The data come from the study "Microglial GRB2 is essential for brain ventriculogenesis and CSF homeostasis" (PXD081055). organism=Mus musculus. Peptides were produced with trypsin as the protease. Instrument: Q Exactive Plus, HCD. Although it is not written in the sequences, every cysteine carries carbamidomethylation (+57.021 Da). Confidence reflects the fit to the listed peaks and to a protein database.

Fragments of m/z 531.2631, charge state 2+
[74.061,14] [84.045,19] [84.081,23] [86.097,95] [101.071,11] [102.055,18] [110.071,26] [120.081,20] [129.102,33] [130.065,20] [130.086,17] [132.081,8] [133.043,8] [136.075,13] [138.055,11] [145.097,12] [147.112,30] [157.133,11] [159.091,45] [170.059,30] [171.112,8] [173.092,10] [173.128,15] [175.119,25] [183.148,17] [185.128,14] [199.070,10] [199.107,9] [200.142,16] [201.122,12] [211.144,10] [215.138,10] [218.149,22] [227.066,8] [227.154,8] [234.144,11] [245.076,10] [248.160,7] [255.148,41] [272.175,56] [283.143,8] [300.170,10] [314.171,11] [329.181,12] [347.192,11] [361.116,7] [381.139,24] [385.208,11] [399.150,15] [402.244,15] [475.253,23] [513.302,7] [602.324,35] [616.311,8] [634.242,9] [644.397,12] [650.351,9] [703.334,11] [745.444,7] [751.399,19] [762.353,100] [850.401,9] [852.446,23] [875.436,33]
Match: WLCAEVQR (near certain)
Calculated mass: 1060.5124 Da | Explained intensity: 39% | Backbone bonds with an ion: 5 of 7 | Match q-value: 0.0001 | Protein match: Threonine--tRNA ligase 2, cytoplasmic (Tars3, Q8BLY2) | Species: Mus musculus | Measured neutral mass: 1060.512 Da | Stretches of unproven order: A4-E5, V6-Q7
Peak identities: 84.045 [imm E-H2O], 86.097 [imm L/I], 101.071 [imm Q], 102.055 [imm E], 133.043 [imm C(cam)], 159.091 [imm W], 175.119 [y1], 272.175 [a2], 300.170 [b2], 361.116 [CAE internal], 402.244 [y3], 602.324 [y5], 762.353 [y6], 875.436 [y7]